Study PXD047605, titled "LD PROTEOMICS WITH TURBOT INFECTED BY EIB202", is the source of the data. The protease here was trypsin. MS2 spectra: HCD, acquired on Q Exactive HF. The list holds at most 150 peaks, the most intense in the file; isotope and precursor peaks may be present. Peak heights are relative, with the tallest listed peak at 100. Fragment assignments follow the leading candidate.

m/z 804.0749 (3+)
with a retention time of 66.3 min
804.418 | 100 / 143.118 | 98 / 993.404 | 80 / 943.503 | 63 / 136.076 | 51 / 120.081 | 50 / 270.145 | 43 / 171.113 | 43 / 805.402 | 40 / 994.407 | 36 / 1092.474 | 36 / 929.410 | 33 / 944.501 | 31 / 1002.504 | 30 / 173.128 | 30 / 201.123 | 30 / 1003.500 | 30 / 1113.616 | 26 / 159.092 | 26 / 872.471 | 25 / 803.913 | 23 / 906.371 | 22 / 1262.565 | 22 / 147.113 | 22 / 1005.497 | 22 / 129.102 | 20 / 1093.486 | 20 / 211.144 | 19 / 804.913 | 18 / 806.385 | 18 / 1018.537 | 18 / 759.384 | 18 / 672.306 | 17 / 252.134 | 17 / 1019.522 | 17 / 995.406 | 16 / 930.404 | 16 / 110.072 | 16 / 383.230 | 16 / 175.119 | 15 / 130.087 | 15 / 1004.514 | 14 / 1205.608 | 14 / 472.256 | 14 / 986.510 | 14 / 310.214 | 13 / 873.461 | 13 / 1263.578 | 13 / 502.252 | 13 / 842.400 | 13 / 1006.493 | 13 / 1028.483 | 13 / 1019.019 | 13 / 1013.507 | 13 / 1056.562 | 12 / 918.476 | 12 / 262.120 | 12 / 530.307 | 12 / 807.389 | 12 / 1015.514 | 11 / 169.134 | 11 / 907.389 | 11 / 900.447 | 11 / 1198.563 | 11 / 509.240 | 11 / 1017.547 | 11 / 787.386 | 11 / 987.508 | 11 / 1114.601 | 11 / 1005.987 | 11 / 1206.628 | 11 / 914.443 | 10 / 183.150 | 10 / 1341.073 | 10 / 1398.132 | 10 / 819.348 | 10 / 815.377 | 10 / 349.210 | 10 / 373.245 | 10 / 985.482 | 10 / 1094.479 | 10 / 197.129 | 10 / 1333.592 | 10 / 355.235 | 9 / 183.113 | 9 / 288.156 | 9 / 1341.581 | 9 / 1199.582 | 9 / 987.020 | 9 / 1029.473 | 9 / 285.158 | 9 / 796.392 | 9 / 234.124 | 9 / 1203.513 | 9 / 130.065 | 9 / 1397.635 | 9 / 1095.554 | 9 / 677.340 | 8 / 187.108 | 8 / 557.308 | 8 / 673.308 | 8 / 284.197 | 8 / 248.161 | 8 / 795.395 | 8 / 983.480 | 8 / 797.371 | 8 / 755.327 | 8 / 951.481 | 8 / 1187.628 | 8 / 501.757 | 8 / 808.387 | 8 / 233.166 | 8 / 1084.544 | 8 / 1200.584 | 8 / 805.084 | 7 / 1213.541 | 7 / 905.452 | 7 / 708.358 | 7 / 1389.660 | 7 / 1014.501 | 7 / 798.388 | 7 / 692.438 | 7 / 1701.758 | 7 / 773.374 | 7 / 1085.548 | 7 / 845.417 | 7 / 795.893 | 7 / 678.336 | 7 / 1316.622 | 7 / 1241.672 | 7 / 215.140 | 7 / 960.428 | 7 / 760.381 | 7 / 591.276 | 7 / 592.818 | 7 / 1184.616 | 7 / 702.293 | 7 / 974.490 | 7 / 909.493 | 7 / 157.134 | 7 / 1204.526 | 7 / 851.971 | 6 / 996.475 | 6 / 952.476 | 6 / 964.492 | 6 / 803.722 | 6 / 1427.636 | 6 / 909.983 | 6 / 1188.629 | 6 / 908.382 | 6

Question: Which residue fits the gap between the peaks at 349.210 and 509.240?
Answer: Between the peaks lies a gap of 160.030, matching cysteine (C) with carbamidomethylation, for which the residue mass is 160.031.

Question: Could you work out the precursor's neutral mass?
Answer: Evaluating 3 × (m/z − 1.00728) gives 2409.203 Da.

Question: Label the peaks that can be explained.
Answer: 993.404 -> y8 | 136.076 -> imm(Y) | 270.145 -> b3-18 | 994.407 -> y8 13C | 1092.474 -> y9 | 929.410 -> y8-64 | 173.128 -> a2 | 201.123 -> b2 | 906.371 -> y7 | 1262.565 -> y11 | 147.113 -> y1 | 129.102 -> y1-18 | 1093.486 -> y9 13C | 672.306 -> y5 | 995.406 -> y8 13C2 | 383.230 -> b4-18 | 130.087 -> y1-17 | 1205.608 -> precursor^2+ | 310.214 -> int PLV | 1263.578 -> y11 13C | 509.240 -> y4 | 819.348 -> y6 | 349.210 -> y3 | 183.113 -> b2-18 | 288.156 -> b3 | 673.308 -> y5 13C | 248.161 -> y2 | 755.327 -> y13-17^2+ | 1187.628 -> b12-18 | 708.358 -> y19^3+ | 692.438 -> b7-18 | 996.475 -> y18-18^2+ | 1188.629 -> b12-18 13C

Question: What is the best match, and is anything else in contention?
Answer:
1. VTSLPLVSSTYGLVSSM(+15.99)YC(+57.02)TTK - very likely, 90%
Apparently also in the isolation window: YPVGLVESC(+57.02)WGGTPVEAWSSAR, 3+, precursor 803.38. Ions: 175.119 -> y1 | 677.340 -> y6 | 806.385 -> y7 | 905.452 -> y8 | 1002.504 -> y9